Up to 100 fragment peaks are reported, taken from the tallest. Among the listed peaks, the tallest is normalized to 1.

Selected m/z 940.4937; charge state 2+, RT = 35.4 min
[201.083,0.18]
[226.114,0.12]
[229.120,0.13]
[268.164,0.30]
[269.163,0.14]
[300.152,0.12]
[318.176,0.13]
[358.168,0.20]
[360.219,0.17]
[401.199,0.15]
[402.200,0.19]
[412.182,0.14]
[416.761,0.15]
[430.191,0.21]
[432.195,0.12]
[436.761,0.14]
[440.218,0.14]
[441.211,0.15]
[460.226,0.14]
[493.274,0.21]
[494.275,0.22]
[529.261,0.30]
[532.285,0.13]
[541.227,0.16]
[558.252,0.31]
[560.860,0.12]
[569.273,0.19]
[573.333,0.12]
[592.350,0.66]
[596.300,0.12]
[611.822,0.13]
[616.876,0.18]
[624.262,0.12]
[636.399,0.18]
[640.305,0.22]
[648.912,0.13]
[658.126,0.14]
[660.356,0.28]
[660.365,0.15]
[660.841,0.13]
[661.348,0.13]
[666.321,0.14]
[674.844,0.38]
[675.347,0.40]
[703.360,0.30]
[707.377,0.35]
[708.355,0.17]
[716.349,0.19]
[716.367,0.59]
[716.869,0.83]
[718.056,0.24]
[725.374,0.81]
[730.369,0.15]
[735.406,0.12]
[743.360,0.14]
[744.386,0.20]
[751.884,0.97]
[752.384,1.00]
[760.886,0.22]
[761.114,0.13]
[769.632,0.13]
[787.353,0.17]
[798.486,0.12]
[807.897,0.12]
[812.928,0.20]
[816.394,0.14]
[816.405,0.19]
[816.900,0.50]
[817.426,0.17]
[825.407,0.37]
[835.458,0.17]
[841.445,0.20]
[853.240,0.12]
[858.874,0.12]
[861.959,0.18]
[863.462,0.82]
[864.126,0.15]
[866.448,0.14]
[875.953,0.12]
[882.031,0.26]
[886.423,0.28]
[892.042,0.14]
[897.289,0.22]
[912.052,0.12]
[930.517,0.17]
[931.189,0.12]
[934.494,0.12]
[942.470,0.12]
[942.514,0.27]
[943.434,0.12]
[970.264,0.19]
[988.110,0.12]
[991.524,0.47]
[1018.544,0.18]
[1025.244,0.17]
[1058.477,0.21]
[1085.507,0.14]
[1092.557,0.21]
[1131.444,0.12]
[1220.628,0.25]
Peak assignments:
b9+	863.462
b6+	592.350
b10+	991.524
b7+	707.377
b3+	268.164
y6+	660.356
b12+	1220.628
b11+	1092.557
b5+	493.274
y3+	360.219
Top hit: GPLPQVDGVQTQQTAEVI (98%)
Modifications: none | Bond coverage: 9 of 17 | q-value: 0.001 | Protein match: Ensconsin (Map7, O88735) | Protein positions: 713-730 | Measured neutral mass: 1878.973 Da | Order taken from the database: G1-L3, P4-Q5, G8-V9, Q13-A15, E16-I18

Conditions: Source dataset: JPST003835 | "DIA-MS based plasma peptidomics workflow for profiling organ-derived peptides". In terms of species, the sample is from Mus musculus. Enzyme field: none; sample not digested. The data come from timsTOF HT.